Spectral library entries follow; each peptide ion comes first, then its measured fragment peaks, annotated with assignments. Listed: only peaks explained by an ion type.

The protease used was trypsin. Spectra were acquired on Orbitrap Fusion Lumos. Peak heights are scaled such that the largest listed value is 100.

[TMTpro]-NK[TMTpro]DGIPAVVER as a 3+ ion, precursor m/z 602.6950
840.4932, 100% = y8
670.3883, 67% = y6
568.8505, 65% = b5(2+)
175.1190, 49% = y1
652.8947, 33% = b7(2+)
483.7975, 31% = b3(2+)
512.3090, 27% = b4(2+)
702.4316, 14% = b8(2+)
305.2153, 11% = tag ion
268.1654, 11% = int. GIP
694.4149, 10% = y10(2+)
955.5266, 9% = y9
287.1351, 8% = y2-17
403.2301, 8% = y3
419.2586, 6% = b1
367.2351, 5% = int. PAVV
304.1612, 5% = y2
Estimated confidence: 99%

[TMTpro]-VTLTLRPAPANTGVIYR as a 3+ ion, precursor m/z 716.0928
1158.6244, 100% = y11
849.0067, 43% = b14(2+) iso1
799.4729, 41% = b13(2+) iso1
848.5056, 37% = b14(2+)
175.1186, 37% = y1
494.8263, 36% = b6(2+)
798.9717, 33% = b13(2+)
872.4980, 27% = y16(2+) iso1
404.2820, 22% = b1
321.1554, 20% = y2-17
719.4654, 20% = b4
618.4127, 18% = b3
871.9960, 15% = y16(2+)
505.3300, 15% = b2
710.4224, 12% = prec-17(3+)
136.0754, 10% = imm. Y
662.9165, 10% = b10(2+)
822.4452, 9% = y7
1297.7067, 9% = y12-17
376.2875, 9% = a1
832.5453, 8% = b5
495.7714, 8% = y9(2+)
338.1810, 8% = y2
305.2134, 8% = tag ion
607.3547, 7% = y5
434.2383, 7% = y3-17
579.3699, 7% = b8(2+) iso1
451.2664, 6% = y3
1061.5729, 6% = y10
578.8718, 6% = b8(2+)
1725.9613, 5% = y16-17
649.3530, 5% = y12-17(2+)
1411.7820, 5% = y13-17 iso1
1511.8276, 4% = y14-17
1410.7784, 4% = y13-17
Estimated confidence: 99%

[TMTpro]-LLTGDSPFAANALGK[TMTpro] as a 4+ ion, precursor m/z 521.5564
508.3407, 100% = y2
418.2978, 38% = b1
531.3815, 36% = b2
891.5085, 21% = b6
804.4775, 18% = b5
621.4245, 15% = y3
873.4984, 15% = b6-18
451.3192, 13% = y1
632.4294, 12% = b3
316.1651, 11% = int. PFA
217.1330, 9% = int. PF-28
305.2138, 7% = tag ion
390.3028, 7% = a1
245.1281, 7% = int. PF
689.4506, 6% = b4
572.2816, 5% = int. PFAANA
257.1241, 5% = int. AAN
501.2440, 4% = int. PFAAN
274.1029, 4% = int. TGD
806.4979, 4% = y5
387.2031, 4% = int. PFAA
186.0871, 4% = int. AN
692.4646, 3% = y4
226.1631, 3% = y1(2+)
328.1613, 3% = int. AANA
120.0804, 3% = imm. F
877.5429, 2% = y6
1135.6338, 2% = b8
863.5151, 2% = a6
948.5782, 1% = y7
219.1123, 1% = int. FA
614.4175, 1% = b3-18
Estimated confidence: 99%

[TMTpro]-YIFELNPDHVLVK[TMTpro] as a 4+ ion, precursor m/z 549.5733
451.3194, 100% = y1
581.3610, 61% = b2
468.2772, 59% = b1
120.0806, 44% = imm. F
663.4713, 40% = y3
857.4719, 29% = b4
728.4290, 28% = b3
762.5398, 13% = y4
350.1457, 11% = int. PDH
440.2822, 10% = a1
613.3640, 10% = y8(2+)
305.2142, 9% = tag ion
556.3426, 8% = y7(2+)
449.2131, 8% = int. PDHV
450.3038, 8% = y5(2+)
110.0710, 7% = imm. H
277.1182, 6% = int. FE
899.5998, 6% = y5
725.4232, 4% = y10-18(2+)
734.4296, 4% = y10(2+)
237.1350, 4% = int. HV
253.0933, 3% = int. DH
209.1398, 3% = int. HV-28
249.1232, 3% = int. FE-28
1084.6010, 2% = b6
1296.6818, 1% = b8
Estimated confidence: 99%